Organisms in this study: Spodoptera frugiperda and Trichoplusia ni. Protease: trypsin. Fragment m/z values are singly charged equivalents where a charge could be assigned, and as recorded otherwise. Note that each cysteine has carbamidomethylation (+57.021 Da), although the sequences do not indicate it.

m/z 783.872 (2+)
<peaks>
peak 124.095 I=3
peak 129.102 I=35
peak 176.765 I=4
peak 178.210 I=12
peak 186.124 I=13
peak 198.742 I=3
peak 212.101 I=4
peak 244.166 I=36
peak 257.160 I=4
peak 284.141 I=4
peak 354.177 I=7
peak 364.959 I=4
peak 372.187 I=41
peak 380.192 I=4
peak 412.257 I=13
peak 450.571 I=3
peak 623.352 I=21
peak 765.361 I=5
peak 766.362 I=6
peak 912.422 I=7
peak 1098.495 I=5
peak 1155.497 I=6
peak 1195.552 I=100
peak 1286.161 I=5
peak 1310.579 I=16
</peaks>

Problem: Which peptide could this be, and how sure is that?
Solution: AGKDPWECPNPAPK - confident

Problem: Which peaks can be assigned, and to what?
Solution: 129.102 [y1-H2O], 186.124 [internal GK], 212.101 [internal PN], 244.166 [y2], 257.160 [b3], 284.141 [internal PW], 354.177 [b4-H2O], 372.187 [b4], 380.192 [internal PNPA], 412.257 [y4], 623.352 [y6], 912.422 [y8], 1098.495 [y9], 1155.497 [b10], 1195.552 [y10], 1310.579 [y11]

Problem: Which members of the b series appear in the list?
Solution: b3, b4 and b10.

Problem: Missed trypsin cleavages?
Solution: It contains 1, located after K3.

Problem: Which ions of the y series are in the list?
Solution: y2, y4, y6, y8, y9, y10 and y11.